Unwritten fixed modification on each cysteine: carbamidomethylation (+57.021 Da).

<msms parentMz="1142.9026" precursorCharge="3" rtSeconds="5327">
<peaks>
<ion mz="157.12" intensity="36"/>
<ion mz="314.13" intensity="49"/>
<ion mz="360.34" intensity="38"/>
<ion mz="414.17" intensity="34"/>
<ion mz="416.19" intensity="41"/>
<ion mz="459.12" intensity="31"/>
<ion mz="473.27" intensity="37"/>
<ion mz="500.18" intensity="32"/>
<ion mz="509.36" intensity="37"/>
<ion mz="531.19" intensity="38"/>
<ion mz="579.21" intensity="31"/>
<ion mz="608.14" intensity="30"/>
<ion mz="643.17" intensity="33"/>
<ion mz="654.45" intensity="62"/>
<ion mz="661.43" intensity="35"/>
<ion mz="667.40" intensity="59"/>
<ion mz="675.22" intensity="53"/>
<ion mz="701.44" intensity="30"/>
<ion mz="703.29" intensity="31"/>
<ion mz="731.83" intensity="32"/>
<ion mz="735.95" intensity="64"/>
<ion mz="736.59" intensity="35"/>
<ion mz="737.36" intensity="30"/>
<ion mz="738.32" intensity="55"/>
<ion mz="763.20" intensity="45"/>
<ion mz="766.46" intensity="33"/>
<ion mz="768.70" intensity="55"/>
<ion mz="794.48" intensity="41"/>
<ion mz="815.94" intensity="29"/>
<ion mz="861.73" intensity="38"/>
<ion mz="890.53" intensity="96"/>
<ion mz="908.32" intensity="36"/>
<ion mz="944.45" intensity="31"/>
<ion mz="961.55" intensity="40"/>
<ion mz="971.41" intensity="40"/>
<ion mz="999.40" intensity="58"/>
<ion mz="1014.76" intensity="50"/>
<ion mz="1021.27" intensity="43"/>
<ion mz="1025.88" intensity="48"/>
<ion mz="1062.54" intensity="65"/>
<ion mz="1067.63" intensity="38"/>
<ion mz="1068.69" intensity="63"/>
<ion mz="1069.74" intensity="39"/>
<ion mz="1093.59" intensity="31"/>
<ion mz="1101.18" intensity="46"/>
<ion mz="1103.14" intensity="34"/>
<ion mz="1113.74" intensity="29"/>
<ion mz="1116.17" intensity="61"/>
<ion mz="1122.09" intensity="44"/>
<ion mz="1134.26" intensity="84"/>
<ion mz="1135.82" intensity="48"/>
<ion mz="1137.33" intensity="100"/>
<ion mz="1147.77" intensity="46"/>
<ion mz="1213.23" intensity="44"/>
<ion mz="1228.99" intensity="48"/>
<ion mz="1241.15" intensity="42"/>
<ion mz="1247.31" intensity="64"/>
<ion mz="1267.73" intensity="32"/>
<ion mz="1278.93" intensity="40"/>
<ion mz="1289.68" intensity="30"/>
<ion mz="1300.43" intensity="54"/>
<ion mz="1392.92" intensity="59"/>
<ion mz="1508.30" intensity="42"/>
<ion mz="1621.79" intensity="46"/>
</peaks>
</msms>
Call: unassigned
Measured neutral mass: 3425.686 Da

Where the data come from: The origin of the sample is Methylorubrum extorquens PA1. Recorded for this sample: strain: PA1; material: bacterial cells. Digested with trypsin. Spectra were acquired by HCD fragmentation; the instrument was Orbitrap Fusion. Fragments were measured at unit resolution, so match them within 0.5 m/z.